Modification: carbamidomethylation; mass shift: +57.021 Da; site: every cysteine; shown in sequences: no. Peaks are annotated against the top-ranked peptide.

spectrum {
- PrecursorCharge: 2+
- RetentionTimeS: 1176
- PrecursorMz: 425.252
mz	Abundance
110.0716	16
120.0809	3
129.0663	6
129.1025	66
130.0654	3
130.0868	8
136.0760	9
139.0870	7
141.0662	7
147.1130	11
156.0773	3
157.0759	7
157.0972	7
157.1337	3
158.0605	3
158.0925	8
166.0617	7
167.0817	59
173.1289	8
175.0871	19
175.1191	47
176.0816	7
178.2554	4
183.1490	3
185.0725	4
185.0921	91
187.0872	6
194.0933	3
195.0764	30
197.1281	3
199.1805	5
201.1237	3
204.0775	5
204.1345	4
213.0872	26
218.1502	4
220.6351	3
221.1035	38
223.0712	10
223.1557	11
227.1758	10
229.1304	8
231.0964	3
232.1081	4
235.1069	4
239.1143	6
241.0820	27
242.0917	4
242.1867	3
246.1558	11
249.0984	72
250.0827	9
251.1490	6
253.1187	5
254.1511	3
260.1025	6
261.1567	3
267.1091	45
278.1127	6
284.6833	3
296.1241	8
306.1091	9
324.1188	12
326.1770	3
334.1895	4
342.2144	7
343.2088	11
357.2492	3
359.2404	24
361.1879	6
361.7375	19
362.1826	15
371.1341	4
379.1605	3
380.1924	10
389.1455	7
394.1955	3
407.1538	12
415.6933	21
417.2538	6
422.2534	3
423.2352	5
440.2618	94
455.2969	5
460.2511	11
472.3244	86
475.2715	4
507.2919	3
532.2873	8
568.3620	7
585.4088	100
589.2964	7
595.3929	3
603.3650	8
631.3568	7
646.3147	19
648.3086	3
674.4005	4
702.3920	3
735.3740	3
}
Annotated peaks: y1 175.1191 | y2 246.1558 | y3 343.2088 | y4 440.2618 | y4^2+ 220.6351 | y5 568.3620 | y5^2+ 284.6833 | b5 507.2919 | b5^2+ 254.1511 | y1-NH3 158.0925 | y2-NH3 229.1304 | y4-H2O 422.2534 | y4-NH3 423.2352 | a2 141.0662
Best candidate: (-17.03)-QGIKPPAR [secure, 99%]
Elemental formula: C38H64N12O10; Theoretical neutral mass: 848.4868 Da; Backbone bonds with an ion: 5 of 7; Precursor neutral mass: 848.489 Da

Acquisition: This one is from Moorella thermoacetica ATCC 39073. Conditions of this sample: strain: ATCC 39073. The digesting enzyme was trypsin. The measurements used Orbitrap Fusion Lumos as the mass spectrometer and HCD for fragmentation.